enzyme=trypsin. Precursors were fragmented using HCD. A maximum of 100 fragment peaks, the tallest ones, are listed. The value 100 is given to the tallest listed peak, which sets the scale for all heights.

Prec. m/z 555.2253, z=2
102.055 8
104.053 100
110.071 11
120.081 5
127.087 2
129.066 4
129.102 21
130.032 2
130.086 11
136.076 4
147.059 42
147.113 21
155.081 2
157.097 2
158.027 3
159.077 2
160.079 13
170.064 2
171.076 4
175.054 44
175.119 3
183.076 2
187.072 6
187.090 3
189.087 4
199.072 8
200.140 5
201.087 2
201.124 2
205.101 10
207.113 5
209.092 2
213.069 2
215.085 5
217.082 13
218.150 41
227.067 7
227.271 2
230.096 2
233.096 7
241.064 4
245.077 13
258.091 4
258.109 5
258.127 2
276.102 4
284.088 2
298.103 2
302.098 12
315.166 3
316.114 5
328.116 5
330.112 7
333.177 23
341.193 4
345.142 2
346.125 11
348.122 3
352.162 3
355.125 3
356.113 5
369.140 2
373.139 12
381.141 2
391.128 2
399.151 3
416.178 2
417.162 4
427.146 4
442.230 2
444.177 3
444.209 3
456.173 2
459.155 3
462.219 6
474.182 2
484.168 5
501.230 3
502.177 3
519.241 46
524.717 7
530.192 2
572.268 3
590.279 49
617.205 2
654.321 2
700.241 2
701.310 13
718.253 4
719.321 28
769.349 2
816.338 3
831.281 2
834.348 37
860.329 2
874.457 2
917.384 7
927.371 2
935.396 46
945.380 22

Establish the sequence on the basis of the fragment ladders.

In neutral form, the 2+ precursor at m/z 555.2253 has a mass of 1108.436 Da.

y series (read from the C-terminus; start 19.018, water plus a proton):
y1 147.113: +128.095 = K
y2 218.150: +71.037 = A
y3 333.177: +115.027 = D
y4 462.219: +129.042 = E
y5 519.241: +57.022 = G
y6 590.279: +71.038 = A
y7 719.321: +129.042 = E
y8 834.348: +115.027 = D
y9 935.396: +101.048 = T
Taking the last y ion from MH+ leaves 174.05 = a gap that could be A + C, or S + S

b series, read from the N-terminus, beginning at a proton (1.007):
b? 175.054: +174.047 = a gap that could be A + C, or S + S
b? 276.102: +101.048 = T
b? 391.128: +115.026 = D

Sequence with mass gaps: [174.047 Da]TDEAGEDAK.

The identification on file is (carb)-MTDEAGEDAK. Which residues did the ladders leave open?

(carb)-M weighs 174.046, for the gap of 174.047.
Whole peptide: calculated 1108.434 Da, measured 1108.436.

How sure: 0.90
Peak identities: 147.113 = y1; 218.150 = y2; 333.177 = y3; 462.219 = y4; 519.241 = y5; 590.279 = y6; 719.321 = y7; 834.348 = y8; 935.396 = y9; 175.054 = b1; 276.102 = b2; 391.128 = b3; 129.102 = y1-H2O; 130.086 = y1-NH3; 200.140 = y2-H2O; 201.124 = y2-NH3; 315.166 = y3-H2O; 444.209 = y4-H2O; 501.230 = y5-H2O; 572.268 = y6-H2O; 701.310 = y7-H2O; 816.338 = y8-H2O; 917.384 = y9-H2O; 258.091 = b2-H2O; 147.059 = a1; 129.066 = int AG; 159.077 = int GE-CO; 183.076 = int EA-H2O; 187.072 = int GE; 189.087 = int TD-CO; 199.072 = int TD-H2O; 201.087 = int EA; 217.082 = int TD; 227.067 = int DE-H2O; 245.077 = int DE; 258.109 = int EAG; 284.088 = int GED-H2O; 298.103 = int DEA-H2O; 302.098 = int GED; 316.114 = int DEA; 328.116 = int TDE-H2O; 346.125 = int TDE; 417.162 = int TDEA; 102.055 = Imm-E; 104.053 = Imm-M